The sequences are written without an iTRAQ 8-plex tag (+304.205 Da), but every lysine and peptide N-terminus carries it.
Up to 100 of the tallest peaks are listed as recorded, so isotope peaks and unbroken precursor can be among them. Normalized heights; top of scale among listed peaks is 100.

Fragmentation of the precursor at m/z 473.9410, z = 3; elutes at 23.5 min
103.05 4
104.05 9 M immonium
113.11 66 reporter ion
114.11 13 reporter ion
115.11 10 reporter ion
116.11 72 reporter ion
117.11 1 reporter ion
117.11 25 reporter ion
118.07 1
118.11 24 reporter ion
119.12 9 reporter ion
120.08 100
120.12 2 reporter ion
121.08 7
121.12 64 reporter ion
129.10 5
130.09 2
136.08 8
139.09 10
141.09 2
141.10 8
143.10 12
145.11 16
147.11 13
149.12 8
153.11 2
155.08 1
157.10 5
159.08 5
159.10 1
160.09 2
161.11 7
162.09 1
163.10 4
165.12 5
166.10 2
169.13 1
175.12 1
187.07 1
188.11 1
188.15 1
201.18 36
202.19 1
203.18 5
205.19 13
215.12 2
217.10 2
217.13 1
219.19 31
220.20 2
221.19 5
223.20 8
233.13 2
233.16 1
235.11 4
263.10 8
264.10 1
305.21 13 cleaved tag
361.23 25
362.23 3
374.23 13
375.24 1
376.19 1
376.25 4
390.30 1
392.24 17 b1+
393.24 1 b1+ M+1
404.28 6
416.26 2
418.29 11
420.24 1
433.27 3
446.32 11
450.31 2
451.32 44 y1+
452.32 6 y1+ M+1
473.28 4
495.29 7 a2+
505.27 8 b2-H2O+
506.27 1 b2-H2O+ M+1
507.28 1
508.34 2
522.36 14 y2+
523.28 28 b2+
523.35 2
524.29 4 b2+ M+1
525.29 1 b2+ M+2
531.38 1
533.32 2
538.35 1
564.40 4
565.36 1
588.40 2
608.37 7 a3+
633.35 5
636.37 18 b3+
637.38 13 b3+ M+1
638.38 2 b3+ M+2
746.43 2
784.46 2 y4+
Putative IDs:
1) SMLFDAK | 0.98
Monoisotopic mass: 1418.8053 Da; Error: -2.9 ppm; Explained intensity: 50%; Cleavages seen: 5 of 6; Organism: Acanthochromis polyacanthus; Precursor neutral mass: 1418.801 Da

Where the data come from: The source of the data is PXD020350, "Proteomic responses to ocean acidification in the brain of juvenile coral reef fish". The sample was prepared from Acanthochromis polyacanthus. The study examines how elevated CO2 (short-term, long-term developmental and inter-generational exposure) affects the brain proteome of 5-week-old juvenile spiny damselfish whose parents were either behaviourally sensitive or tolerant to elevated CO2. Pools of three brains per treatment and parental phenotype were labelled with iTRAQ 8-plex, giving two experiments (two family lines) each mixing four CO2 treatments for two parental phenotypes. Conditions of this sample: material: whole brain; time: juvenile, 5 weeks old; extract: protein, tryptic peptides, SCX fractionated; mixed channels: control and elevated CO2 (short-term, long-term, inter-generational) for sensitive and tolerant parental phenotypes. enzyme=trypsin. Instrument used: Q Exactive HF.